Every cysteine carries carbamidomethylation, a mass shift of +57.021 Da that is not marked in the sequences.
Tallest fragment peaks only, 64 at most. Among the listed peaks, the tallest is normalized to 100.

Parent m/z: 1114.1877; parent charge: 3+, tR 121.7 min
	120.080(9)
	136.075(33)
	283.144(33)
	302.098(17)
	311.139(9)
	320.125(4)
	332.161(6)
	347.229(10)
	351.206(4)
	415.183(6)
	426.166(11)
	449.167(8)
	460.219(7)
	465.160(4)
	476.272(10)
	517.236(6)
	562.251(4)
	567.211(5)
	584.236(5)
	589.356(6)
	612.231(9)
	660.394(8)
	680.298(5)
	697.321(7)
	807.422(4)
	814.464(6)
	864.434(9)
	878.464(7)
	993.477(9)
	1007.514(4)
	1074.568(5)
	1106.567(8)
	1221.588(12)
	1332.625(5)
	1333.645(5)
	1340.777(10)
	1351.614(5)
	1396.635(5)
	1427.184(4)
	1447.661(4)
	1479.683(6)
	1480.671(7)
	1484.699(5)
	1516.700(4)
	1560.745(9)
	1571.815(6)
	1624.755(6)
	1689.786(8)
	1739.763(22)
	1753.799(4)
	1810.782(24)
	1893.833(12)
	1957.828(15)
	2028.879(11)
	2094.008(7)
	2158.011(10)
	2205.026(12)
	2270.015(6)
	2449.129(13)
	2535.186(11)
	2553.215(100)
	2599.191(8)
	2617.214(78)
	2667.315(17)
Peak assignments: 347.229 = y3 +TVK, 476.272 = y4 +E, 589.356 = y5 +L, 660.394 = y6 +A, 807.422 = y7 +M[+15.9949], 878.464 = y8 +A, 1007.514 = y9 +E, 1396.635 = y12 +EEM, 1624.755 = y14 +LD, 1753.799 = y15 +E, 2158.011 = y19, 2449.129 = y21 +YQ, 2617.214 = y23 +PA, 311.139 = b2 +YF, 814.464 = y8-CH4SO, 1447.661 = y13-CH4SO, 1560.745 = y14-CH4SO, 1689.786 = y15-CH4SO, 2094.008 = y19-CH4SO, 2553.215 = y23-CH4SO, 2599.191 = y23-H2O, 283.144 = a2, 332.161 = internal-PAY, 460.219 = internal-PAYQ, 120.080 = imm F, 136.075 = imm Y
Sequences that fit:
* YFNGELPAYQGPLHELDEEMEAM[+15.9949]ALETVK 99%
Explained intensity: 55%; Backbone bonds with an ion: 14 of 28; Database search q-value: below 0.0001; Source protein: Methionine--tRNA ligase (metS, A0AAN1ZRZ4); Taxon: Staphylococcus aureus

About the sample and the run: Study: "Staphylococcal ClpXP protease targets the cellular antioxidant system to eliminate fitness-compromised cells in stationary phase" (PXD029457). Sampled organism(s): Staphylococcus aureus. Proteins were digested with trypsin. Which instrument? Orbitrap Fusion Lumos.